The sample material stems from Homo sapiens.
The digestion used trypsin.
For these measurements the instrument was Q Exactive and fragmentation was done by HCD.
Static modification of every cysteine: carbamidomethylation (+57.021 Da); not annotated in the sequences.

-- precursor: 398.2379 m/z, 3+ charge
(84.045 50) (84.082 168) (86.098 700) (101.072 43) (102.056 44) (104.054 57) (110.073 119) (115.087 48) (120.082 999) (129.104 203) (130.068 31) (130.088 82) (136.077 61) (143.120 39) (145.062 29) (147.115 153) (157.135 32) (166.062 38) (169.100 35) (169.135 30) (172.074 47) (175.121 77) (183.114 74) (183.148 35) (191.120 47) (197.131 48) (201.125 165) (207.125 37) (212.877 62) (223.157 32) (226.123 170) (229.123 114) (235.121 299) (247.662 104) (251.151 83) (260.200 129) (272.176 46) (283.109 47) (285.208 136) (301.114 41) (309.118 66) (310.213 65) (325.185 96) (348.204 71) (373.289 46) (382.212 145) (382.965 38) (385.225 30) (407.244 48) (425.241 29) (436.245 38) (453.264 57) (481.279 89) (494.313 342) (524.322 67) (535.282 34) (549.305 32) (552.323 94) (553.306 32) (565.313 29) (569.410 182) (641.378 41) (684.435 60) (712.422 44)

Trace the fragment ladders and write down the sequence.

The 3+ precursor at m/z 398.2379 corresponds to a neutral mass of 1191.692 Da.

The y series goes from the C-terminus, and its starting value is water plus a proton (19.018):
y1 147.115: +128.097 = K
y2 260.200: +113.085 = L/I
y4 494.313: +234.113 = a gap, perhaps A + Y, or F + S, or H + P
y5 641.378: +147.065 = F
y6 712.422: +71.044 = A
Taking the last y ion from MH+ leaves 480.28 = residues not identified by this step

Reading from the N-terminal end, the b series starts at a proton (1.007):
b2 226.123: +225.116 = a gap, perhaps P + Q
b3 325.185: +99.062 = V
b4 382.212: +57.027 = G
b5 481.279: +99.067 = V
b6 552.323: +71.044 = A

From these steps alone: [gap 225.116]VGVAF[gap 234.113]LK. Each L may be isoleucine.

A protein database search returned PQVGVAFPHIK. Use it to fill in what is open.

PQ weighs 225.111, for the gap of 225.116.
PH weighs 234.112, for the gap of 234.113.
Its calculated mass is 1191.676 Da, and the precursor gives 1191.692.

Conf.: near certain, 99%
Annotated peaks:
mz,ion
84.045,Q-NH3 immonium
84.082,K-NH3 immonium
86.098,L/I immonium
101.072,Q immonium
110.073,H immonium
120.082,F immonium
129.104,y1-H2O
130.088,y1-NH3
147.115,y1
207.125,internal-PH-CO
223.157,internal-HI-CO
226.123,b2
235.121,internal-PH
247.662,y4(2+)
251.151,internal-HI
260.200,y2
325.185,b3
348.204,y6-NH3(2+)
382.212,b4
481.279,b5
494.313,y4
524.322,a6
535.282,b6-NH3
552.323,b6
641.378,y5
712.422,y6